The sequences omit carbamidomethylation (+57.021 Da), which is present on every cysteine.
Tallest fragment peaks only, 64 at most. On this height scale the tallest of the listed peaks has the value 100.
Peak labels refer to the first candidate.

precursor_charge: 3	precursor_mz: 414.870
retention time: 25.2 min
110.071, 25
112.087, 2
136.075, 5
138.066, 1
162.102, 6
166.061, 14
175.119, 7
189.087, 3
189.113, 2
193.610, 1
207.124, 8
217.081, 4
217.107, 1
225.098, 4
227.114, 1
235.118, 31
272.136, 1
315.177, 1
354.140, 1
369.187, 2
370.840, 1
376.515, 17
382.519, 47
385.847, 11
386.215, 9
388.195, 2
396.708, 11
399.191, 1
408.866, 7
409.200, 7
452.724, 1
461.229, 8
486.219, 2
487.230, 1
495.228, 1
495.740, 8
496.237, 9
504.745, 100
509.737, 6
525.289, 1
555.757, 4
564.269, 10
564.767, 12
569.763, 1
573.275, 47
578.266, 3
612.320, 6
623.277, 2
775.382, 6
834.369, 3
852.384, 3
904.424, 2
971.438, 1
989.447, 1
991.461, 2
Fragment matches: immonium H (110.071), immonium R-NH3 (112.087), immonium Y (136.075), y1 (175.119), SE-CO internal (189.087), y3++ (193.610), a2 (207.124), SE internal (217.081), b2-H2O (217.107), HS internal (225.098), b2 (235.118), y2-NH3 (272.136), y5++ (315.177), HSE internal (354.140), y3-NH3 (369.187), y9+++ (382.519), y3 (386.215), y6-NH3++ (388.195), y6++ (396.708), p-H2O+++ (408.866), p-H2O+++ iso1 (409.200), y7++ (461.229), y8-H2O++ (495.740), y8-NH3++ (496.237), y8++ (504.745), y4-NH3 (525.289), y9-H2O++ (564.269), y9-NH3++ (564.767), y9++ (573.275), y5-NH3 (612.320), y6-NH3 (775.382), y7-NH3 (904.424), y8-NH3 (991.461)
Peptide: PHSEYSRPNR
Confidence in the match: confident, 99%
Mods: none | Elemental formula: C52H79N19O17 | Share of listed intensity explained: 82% | Bonds covered: 7 of 9 | Species: Homo sapiens | Order taken from the database: S6-R7, P8-N9

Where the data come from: The analysed material came from Homo sapiens. Fragmentation by HCD.